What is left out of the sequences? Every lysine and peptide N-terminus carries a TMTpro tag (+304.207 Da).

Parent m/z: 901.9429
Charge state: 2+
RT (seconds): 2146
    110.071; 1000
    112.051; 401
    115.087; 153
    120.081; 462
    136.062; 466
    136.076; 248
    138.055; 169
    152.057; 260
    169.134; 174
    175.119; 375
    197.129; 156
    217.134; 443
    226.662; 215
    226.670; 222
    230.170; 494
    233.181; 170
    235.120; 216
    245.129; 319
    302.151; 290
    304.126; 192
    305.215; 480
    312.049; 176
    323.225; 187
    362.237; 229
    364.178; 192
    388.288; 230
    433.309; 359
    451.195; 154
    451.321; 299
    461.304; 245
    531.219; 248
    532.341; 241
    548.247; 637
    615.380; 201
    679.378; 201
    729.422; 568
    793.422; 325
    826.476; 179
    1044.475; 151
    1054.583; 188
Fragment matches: 304.126: y4, 451.195: y5 +F, 548.247: y6 +P, 362.237: b1 +G, 461.304: b2 +V, 532.341: b3 +A, 679.378: b4 +M[+15.9949], 793.422: b5 +N, 531.219: y6-NH3, 615.380: b4-CH4SO, 729.422: b5-CH4SO, 826.476: b6-CH4SO, 1054.583: b8-CH4SO, 433.309: a2, 302.151: PFG internal, 110.071: imm(H), 120.081: imm(F), 305.215: cleaved tag
Candidate sequences:
- GVAM[+15.9949]NPVEHPFGGGN (confidence 0.99)
PTMs: oxidation on M4
Formula: C72[13C]7H120N20[15N]2O24S
Calculated monoisotopic mass: 1801.8742 Da
Backbone bonds with an ion: 8 of 14
From protein: Large ribosomal subunit protein uL2 (RPL8, P62917)
Protein positions: 201-215
Species: Homo sapiens
Observed mass: 1801.871 Da
Termini: one end was not made by the enzyme
Residues the ladder does not order: P6-H9, G12-N15

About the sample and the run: Sample: Homo sapiens. Recorded for this sample: strain: LNCaP; material: nuclear lysate. Digestion: trypsin. Fragmentation: HCD; instrument: Orbitrap Exploris 480.